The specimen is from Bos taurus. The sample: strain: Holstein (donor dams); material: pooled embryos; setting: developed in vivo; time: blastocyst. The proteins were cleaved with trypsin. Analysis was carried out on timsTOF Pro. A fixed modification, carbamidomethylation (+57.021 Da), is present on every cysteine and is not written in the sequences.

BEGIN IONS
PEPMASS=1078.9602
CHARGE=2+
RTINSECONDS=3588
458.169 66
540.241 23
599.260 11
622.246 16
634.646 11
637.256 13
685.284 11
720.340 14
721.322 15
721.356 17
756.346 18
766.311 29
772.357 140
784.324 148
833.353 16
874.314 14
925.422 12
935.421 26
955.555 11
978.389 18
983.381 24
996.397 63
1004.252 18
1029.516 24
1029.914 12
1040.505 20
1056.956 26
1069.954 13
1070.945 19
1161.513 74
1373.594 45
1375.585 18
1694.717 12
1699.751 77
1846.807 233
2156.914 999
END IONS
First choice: YM[+15.9949]FPAGTPDPEYPDDNGVR (90%)
Mods: oxidation on M2 | Calculated monoisotopic mass: 2155.9157 Da | Explained intensity: 84% | Cleavages seen: 6 of 18 | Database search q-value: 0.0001 | Observed mass: 2155.906 Da | Residues whose order the peaks leave open: Y1-M2, P4-T7, P8-D9, P10-E11, P13-R19
Explained peaks: 458.17 (b3); 766.31 (b7-H2O); 772.36 (y7); 784.32 (b7); 935.42 (y8); 978.39 (b9-H2O); 996.40 (b9); 1069.95 (parent-H2O++); 1161.51 (y10); 1373.59 (y12); 1699.75 (y16); 1846.81 (y17); 2156.91 (parent)